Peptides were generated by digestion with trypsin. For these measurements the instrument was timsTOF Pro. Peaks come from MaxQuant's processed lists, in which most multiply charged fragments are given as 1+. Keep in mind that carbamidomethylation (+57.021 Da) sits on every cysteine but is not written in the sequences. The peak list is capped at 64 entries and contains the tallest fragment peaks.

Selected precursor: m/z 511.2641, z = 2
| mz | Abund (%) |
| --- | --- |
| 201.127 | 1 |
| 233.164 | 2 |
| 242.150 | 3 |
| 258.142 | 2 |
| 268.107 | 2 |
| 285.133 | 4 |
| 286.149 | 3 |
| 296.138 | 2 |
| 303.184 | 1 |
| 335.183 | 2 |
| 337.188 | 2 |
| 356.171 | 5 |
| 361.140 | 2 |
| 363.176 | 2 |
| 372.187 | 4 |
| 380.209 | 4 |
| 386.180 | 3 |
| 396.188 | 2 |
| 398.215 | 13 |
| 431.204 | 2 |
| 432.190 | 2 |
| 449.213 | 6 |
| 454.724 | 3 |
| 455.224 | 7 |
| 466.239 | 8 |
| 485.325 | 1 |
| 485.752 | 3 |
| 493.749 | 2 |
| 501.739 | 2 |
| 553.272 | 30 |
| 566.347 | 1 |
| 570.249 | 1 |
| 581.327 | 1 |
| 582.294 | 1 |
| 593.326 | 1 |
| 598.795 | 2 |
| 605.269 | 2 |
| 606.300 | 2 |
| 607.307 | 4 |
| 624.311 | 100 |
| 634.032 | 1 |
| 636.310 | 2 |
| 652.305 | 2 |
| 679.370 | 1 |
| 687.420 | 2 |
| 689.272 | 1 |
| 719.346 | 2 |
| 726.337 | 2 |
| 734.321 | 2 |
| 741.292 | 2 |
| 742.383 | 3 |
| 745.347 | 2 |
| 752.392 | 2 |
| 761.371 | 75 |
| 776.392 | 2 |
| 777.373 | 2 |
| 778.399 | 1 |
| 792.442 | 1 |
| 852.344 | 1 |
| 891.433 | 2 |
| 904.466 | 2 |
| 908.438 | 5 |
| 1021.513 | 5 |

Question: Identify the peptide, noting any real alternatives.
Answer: LFHASYGAR
Conf.: 99%
Lower-ranked matches: none

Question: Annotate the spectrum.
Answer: a2 = 233.16, internal FH = 285.13, y3-17 = 286.15, internal HAS = 296.14, internal FHA = 356.17, y7-18^2 = 372.19, b3-18 = 380.21, b3 = 398.22, y4-17 = 449.21, y8^2 = 454.72, y4 = 466.24, y5 = 553.27, y6-18 = 606.30, y6 = 624.31, b6 = 719.35, y7 = 761.37, y8 = 908.44